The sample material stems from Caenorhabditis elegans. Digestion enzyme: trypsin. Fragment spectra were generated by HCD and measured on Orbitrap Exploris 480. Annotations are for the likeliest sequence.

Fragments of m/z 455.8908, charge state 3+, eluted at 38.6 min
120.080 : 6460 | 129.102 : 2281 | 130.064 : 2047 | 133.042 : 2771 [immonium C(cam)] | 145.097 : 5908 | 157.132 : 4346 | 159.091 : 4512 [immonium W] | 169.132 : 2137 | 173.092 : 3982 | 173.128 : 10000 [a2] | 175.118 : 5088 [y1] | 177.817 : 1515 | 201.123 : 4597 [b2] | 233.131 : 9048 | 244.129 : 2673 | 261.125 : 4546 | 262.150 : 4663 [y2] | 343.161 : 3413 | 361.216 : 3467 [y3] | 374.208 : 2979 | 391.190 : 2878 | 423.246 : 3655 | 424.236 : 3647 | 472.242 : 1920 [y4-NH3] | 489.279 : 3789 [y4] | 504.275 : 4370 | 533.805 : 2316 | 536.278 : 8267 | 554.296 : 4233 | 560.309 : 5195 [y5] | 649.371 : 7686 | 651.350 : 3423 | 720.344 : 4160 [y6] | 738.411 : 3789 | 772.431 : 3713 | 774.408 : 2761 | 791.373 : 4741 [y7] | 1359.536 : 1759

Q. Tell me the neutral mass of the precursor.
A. M = (m/z − 1.00728) × 3 = 1364.651 Da.

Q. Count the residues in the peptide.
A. Its length is 12 residues.

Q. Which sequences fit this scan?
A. SLTSWAC[Carbamidomethyl]AQVSR
Conf.: near certain, 99%
Other possibilities: none close